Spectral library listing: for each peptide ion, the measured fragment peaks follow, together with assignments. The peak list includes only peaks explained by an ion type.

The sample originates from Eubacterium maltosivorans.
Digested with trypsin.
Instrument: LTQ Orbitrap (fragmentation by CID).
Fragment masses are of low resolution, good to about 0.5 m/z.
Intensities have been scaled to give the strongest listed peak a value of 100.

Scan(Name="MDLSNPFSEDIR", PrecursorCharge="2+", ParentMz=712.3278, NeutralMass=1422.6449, ms2=[(288.29, 12.93, "y_2"), (360.14, 11.36, "b_3"), (532.23, 12.16, "y_4"), (543.29, 25.39, "b_5-H2O"), (561.34, 15.67, "b_5"), (619.34, 10.47, "y_5"), (863.44, 100.00, "y_7"), (977.52, 21.88, "y_8"), (1064.53, 32.23, "y_9")])
Match confidence: near certain

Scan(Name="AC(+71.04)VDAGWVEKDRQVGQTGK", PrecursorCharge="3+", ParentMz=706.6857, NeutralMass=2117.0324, ms2=[(246.08, 3.33, "b_2"), (558.82, 3.02, "y_10 2+"), (683.25, 15.71, "y_18 3+"), (794.68, 17.36, "y_14 2+"), (830.18, 35.16, "y_15 2+"), (887.40, 40.41, "y_16 2+"), (937.27, 100.00, "y_17 2+")])
Match confidence: near certain